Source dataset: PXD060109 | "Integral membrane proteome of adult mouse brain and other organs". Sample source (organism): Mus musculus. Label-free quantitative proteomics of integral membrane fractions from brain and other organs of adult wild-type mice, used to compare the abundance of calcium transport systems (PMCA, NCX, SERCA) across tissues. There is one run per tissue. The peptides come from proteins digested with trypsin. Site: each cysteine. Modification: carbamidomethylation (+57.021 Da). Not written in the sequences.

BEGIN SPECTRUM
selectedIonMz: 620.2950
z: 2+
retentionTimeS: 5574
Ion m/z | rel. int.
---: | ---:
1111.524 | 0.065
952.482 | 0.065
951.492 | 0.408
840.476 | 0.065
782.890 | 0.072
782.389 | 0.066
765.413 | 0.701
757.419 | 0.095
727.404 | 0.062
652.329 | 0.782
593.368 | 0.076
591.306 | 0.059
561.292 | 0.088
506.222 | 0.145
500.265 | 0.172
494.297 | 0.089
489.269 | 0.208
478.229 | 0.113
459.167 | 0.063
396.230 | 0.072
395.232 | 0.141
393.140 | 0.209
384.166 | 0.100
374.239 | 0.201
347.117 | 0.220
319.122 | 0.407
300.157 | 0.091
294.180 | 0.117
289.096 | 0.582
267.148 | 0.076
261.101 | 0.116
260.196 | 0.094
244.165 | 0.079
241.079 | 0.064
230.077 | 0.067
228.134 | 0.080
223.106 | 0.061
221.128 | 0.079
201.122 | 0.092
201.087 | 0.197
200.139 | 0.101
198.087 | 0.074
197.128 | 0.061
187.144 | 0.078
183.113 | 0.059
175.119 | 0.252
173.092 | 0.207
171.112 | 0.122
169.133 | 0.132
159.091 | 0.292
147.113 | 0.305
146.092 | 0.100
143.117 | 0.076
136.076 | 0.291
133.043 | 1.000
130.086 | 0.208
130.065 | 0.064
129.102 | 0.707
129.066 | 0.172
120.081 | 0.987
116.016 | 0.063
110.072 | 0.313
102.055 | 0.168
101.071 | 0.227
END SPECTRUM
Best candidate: GACWIYDNIK - secure
Mods: only the fixed ones; Error: +0.0 ppm; Explained intensity: 53%; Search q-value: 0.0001; Organism: Mus musculus; Order not shown by the fragments: G1-A2
Assignments: 133.04 (immonium C(cam)), 652.33 (y5), 129.10 (y1-H2O), 765.41 (y6), 289.10 (b3), 951.49 (y7), 147.11 (y1), 159.09 (immonium W), 136.08 (immonium Y), 101.07 (a2), 393.14 (internal YDN), 489.27 (y4), 130.09 (y1-NH3), 374.24 (y3), 129.07 (b2), 506.22 (internal IYDN), 261.10 (a3), 260.20 (y2), 1111.52 (y8)